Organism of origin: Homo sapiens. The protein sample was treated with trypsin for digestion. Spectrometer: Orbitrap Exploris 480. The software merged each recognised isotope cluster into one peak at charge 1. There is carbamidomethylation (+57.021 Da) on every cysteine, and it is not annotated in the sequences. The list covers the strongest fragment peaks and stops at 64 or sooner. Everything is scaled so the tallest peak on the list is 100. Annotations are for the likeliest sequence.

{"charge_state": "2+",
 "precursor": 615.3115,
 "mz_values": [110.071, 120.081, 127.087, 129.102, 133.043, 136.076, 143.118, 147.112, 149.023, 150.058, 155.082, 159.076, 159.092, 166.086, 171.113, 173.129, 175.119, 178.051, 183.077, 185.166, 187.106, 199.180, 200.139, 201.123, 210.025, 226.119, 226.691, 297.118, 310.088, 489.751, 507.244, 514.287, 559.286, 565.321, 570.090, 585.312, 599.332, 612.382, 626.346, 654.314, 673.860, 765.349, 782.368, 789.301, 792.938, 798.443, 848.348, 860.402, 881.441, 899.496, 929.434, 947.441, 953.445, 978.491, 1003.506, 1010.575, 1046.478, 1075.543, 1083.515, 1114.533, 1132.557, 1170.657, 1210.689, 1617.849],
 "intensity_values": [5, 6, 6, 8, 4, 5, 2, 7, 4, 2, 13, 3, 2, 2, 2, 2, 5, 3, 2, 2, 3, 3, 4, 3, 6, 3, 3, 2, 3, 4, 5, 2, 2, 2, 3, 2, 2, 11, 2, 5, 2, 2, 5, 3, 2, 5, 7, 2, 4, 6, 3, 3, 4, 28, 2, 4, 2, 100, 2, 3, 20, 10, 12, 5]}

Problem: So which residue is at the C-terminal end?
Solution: Lysine, K.

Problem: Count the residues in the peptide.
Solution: It contains 12 residues.

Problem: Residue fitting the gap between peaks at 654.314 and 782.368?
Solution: The spacing of 128.054 matches glutamine (Q), whose residue mass is 128.059.

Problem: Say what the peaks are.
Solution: 147.112: y1; 507.244: y5; 654.314: y6; 782.368: y7; 978.491: y9; 489.751: y9^2; 1075.543: y10; 1132.557: y11; 155.082: b2; 881.441: b9; 1083.515: b11; 129.102: y1-18; 765.349: y7-17; 1114.533: y11-18; 559.286: b6-17; 127.087: a2; 159.076: GT internal; 120.081: F immonium

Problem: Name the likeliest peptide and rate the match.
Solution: PGPPVQFGTSDK - very strong, 99%

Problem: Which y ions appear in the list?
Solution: y1, y5, y6, y7, y9, y10 and y11.

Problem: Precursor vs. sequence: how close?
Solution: From the calculated m/z, 615.3117, an error of -0.3 ppm follows.

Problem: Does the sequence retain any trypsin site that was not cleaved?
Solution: Zero.

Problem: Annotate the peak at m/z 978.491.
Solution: m/z 978.491 represents y9, namely the last 9 residues (PVQFGTSDK), charge 1+.